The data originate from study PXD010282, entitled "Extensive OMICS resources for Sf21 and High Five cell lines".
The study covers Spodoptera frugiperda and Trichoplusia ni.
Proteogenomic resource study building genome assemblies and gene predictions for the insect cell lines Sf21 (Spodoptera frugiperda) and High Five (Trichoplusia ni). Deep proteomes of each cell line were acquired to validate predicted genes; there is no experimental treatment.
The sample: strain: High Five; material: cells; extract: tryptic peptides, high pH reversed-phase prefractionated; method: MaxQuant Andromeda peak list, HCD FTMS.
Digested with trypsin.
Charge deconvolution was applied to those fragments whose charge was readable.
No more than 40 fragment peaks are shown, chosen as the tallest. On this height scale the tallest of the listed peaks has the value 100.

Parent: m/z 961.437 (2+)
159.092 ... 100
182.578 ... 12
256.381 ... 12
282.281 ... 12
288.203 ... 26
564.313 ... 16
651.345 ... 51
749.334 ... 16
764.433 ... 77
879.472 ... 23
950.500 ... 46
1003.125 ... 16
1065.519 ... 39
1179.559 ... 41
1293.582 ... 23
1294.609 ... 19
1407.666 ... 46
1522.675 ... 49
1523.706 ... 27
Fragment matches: 288.203 (y2 +LR), 564.313 (y4 +FE), 651.345 (y5 +S), 764.433 (y6 +L), 950.500 (y8 +AD), 1065.519 (y9 +D), 1179.559 (y10 +N), 1407.666 (y12 +NN), 1522.675 (y13 +D), 159.092 (imm. W)
Call: GGVWDNNNDADLSFELR, 99%
Elemental formula: C82H120N24O30 | Share of listed intensity explained: 76% | Cleavages seen: 9 of 16 | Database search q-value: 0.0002 | Organism: Trichoplusia ni